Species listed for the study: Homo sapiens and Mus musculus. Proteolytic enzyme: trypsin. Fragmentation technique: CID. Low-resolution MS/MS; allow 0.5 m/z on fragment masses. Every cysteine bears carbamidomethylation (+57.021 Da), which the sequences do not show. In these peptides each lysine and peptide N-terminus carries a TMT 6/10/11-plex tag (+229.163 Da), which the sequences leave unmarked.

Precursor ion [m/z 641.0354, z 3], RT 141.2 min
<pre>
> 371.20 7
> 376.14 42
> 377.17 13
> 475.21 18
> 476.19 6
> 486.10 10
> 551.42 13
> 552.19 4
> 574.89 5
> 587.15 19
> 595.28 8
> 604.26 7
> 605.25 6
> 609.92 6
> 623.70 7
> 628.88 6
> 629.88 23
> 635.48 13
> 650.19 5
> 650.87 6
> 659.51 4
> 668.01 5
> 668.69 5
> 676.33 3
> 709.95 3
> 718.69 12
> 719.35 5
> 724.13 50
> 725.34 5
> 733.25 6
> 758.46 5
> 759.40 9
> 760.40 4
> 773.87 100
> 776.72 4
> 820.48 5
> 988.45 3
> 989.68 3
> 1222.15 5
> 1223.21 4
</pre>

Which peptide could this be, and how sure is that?
EISSLTQLSEEVK
Probability correct: 99%

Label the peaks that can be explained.
- 376.14: y1 +K
- 475.21: y2 +V
- 604.26: y3 +E
- 733.25: y4 +E
- 820.48: y5 +S
- 759.40: b5
- 988.45: b7 +TQ
- 551.42: b8++ +L
- 724.13: b11++ +SEE
- 773.87: b12++ +V
- 650.19: b10-H2O++
- 486.10: b7-H2O++ or b7-NH3++
- 377.17: y1 isotope
- 476.19: y2 isotope
- 760.40: b5 isotope

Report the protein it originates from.
Golgb1 protein (Golgb1, B2RWW2, Mus musculus), residues 718 to 730.